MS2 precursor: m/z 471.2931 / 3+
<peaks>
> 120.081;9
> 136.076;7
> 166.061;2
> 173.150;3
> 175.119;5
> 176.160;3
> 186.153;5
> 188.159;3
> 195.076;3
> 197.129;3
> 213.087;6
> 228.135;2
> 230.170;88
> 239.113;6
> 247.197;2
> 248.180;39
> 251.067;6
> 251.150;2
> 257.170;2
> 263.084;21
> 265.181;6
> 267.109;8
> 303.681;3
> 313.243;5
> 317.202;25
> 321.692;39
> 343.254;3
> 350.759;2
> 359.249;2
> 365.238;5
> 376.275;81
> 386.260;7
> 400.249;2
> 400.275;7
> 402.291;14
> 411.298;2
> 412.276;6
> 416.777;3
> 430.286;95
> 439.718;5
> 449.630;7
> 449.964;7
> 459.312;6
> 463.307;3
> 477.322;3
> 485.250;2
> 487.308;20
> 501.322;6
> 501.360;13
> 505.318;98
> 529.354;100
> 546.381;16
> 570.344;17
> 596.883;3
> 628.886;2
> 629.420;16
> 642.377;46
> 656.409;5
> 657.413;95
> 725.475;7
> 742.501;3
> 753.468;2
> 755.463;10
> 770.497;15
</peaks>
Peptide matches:
1. [TMT6plex]-SLVQIHEK[TMT6plex] (confidence 0.50)
2. [TMT6plex]-SIVQIHEK[TMT6plex] (confidence 0.50)
Mass alone cannot separate the I and L versions.
Labelled peaks (top candidate):
- internal VQ, 228.135
- intact tag, 230.170
- internal HE-CO, 239.113
- internal IH, 251.150
- internal HE, 267.109
- b1, 317.202
- y3++, 321.692
- y1-NH3, 359.249
- y1, 376.275
- a2, 402.291
- b2-H2O, 412.276
- b2, 430.286
- y2-H2O, 487.308
- a3, 501.360
- y2, 505.318
- b3, 529.354
- a4, 629.420
- y3, 642.377
- b4, 657.413
- a5, 742.501
- b5-NH3, 753.468
- y4, 755.463
- b5, 770.497

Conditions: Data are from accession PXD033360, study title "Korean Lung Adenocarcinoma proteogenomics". The sample is from Homo sapiens. Conditions of this sample: material: lung tissue; clinical group: never-smoker lung adenocarcinoma without EGFR or ALK alteration; extract: tryptic peptides, high-pH reversed-phase fraction, global proteome; fraction: 10. Digestion enzyme: trypsin. Measured on Q Exactive (HCD).